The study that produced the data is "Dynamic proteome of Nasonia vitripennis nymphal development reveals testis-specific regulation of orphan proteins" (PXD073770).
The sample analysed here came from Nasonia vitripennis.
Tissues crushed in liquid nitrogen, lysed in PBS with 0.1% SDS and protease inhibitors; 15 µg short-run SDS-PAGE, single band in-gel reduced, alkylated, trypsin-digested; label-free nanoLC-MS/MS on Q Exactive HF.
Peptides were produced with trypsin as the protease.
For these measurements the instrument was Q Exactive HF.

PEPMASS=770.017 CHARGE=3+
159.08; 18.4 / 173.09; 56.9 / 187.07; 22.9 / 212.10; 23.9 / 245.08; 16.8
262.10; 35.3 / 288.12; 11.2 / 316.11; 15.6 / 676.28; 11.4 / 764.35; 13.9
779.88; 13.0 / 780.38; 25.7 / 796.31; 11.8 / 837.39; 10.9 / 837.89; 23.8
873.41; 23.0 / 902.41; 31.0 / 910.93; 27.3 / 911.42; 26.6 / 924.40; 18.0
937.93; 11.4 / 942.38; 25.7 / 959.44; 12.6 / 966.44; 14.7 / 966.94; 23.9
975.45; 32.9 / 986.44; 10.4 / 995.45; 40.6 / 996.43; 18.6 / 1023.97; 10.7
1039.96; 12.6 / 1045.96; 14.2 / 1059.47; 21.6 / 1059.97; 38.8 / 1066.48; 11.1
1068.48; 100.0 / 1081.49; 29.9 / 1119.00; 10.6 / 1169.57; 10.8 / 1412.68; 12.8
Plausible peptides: {"ATGEEFDFNKVKHELGDEDQ": 0.99}
PTMs: none
Calculated mass: 2307.0291 Da
Residues whose order the peaks leave open: F8-K12, H13-E14, L15-D17
Matched peaks:
  159.08 internal TG
  173.09 b2
  187.07 internal GE
  212.10 b3-H2O
  245.08 y2-NH3
  262.10 y2
  288.12 internal TGE
  316.11 internal GEE
  676.28 y6
  764.35 prec-NH3+++
  779.88 y13++
  837.39 y14++
  902.41 y15-NH3++
  910.93 y15++
  942.38 y8
  959.44 b17++
  966.44 y16-H2O++
  966.94 y16-NH3++
  975.45 y16++
  1023.97 b18++
  1039.96 y17++
  1059.47 y18-H2O++
  1059.97 y18-NH3++
  1068.48 y18++
  1081.49 b19++
  1119.00 y19++